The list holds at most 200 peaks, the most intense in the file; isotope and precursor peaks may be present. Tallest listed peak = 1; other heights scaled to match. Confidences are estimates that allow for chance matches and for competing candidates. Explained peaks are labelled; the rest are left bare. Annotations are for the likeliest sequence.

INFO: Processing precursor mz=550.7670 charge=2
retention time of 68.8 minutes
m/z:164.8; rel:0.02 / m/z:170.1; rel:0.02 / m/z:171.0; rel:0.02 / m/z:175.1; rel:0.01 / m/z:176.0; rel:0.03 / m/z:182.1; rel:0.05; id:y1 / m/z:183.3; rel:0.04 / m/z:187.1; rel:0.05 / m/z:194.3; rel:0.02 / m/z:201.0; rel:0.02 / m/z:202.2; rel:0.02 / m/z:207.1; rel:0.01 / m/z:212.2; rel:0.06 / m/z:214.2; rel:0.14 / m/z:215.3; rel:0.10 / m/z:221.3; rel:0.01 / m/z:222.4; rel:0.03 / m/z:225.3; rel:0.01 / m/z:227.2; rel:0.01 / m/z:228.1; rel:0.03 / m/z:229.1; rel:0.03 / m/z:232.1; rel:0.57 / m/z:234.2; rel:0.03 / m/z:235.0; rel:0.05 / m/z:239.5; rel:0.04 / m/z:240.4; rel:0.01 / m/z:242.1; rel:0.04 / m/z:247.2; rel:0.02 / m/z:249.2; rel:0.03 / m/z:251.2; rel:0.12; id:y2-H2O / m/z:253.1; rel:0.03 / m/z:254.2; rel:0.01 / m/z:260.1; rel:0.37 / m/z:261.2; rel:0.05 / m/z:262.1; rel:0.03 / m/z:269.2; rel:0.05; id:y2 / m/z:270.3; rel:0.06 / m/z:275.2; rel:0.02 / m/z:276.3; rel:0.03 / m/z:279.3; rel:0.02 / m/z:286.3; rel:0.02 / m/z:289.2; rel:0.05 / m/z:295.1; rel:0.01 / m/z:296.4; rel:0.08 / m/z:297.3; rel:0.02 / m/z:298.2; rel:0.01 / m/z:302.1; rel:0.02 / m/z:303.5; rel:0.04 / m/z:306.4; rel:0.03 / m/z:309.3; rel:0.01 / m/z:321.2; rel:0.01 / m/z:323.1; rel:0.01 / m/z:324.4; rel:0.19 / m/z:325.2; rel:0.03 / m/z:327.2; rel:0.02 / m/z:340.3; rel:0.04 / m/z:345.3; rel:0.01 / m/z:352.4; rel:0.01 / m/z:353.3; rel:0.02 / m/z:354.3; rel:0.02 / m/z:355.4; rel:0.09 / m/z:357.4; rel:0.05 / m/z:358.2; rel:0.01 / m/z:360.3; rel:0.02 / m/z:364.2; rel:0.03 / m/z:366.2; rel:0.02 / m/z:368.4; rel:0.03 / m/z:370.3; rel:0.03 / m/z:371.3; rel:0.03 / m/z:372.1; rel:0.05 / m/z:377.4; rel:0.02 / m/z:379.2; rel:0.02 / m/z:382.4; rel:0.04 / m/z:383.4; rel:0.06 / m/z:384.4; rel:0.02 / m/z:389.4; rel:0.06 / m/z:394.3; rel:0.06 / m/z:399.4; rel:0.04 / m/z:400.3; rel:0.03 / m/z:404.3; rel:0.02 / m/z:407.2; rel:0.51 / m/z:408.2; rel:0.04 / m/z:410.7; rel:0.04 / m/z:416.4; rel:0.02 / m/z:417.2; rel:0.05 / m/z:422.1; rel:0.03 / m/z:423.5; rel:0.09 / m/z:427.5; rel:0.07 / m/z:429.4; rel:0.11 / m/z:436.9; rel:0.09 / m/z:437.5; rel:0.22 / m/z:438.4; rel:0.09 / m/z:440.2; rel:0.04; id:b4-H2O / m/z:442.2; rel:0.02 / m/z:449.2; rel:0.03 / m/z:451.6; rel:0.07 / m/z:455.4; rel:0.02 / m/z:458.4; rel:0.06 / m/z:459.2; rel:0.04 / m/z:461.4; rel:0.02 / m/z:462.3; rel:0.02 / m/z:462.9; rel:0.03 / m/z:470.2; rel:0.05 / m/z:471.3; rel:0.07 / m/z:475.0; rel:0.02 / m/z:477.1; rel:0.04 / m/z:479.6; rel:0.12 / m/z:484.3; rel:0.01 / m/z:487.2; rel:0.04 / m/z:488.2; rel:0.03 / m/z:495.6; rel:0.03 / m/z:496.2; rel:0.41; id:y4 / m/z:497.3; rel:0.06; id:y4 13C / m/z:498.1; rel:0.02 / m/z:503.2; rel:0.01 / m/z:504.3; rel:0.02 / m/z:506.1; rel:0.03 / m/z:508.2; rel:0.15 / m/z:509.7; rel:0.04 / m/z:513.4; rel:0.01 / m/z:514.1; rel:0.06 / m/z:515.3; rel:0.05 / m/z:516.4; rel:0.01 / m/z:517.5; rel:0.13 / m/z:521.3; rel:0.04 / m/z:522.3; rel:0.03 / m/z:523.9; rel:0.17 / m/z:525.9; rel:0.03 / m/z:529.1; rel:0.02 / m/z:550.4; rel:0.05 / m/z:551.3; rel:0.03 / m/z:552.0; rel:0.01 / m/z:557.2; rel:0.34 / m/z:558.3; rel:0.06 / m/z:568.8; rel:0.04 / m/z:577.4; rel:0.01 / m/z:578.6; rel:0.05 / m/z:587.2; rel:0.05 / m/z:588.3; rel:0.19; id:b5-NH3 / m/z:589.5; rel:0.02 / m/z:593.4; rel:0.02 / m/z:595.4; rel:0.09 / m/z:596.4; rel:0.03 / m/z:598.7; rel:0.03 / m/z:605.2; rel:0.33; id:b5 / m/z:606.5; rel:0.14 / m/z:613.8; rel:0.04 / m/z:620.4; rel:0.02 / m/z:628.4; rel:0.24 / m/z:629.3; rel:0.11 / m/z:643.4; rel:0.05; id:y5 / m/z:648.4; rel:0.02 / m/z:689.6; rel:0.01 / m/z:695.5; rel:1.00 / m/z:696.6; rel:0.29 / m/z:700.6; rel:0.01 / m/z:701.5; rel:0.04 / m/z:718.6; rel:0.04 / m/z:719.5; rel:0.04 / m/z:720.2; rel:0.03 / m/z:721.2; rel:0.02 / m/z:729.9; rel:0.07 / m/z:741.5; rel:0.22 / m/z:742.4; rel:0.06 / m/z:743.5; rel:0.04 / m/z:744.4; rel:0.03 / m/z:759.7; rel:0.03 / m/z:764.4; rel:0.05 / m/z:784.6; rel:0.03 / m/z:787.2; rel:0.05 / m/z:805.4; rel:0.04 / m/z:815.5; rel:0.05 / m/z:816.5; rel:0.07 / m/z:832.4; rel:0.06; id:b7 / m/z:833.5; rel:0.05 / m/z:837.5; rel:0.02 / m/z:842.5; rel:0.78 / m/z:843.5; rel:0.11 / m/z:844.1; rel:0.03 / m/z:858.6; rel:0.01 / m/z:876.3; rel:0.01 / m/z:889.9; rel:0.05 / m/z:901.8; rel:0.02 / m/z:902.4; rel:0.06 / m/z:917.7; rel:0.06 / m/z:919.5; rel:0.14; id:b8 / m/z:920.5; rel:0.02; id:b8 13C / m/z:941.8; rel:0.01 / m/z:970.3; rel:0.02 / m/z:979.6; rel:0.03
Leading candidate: LDQTFNISY
Conf.: 90%
Chemical formula: C50H73N11O17
Calculated mass: 1099.5186 Da
Precursor mass error: +0.8 ppm
Share of listed intensity explained: 12%
Protein: NADH dehydrogenase [ubiquinone] 1 beta subcomplex subunit 4 (NDUFB4, A0A8D1I4J9)
Protein's organism: Sus scrofa
Neutral mass: 1099.519 Da

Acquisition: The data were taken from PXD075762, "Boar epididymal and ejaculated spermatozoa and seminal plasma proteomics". The sample under study is from Sus scrofa domesticus. The sample: strain: Pietrain; material: epididymal spermatozoa; health: mature fertile; fraction: gel band 19; extract: SDS extraction, SDS-PAGE in-gel tryptic digest. Enzyme used for proteolysis: trypsin. Spectra were recorded on LTQ Orbitrap Velos using CID fragmentation. The fragment scans are low resolution (about ±0.5 m/z).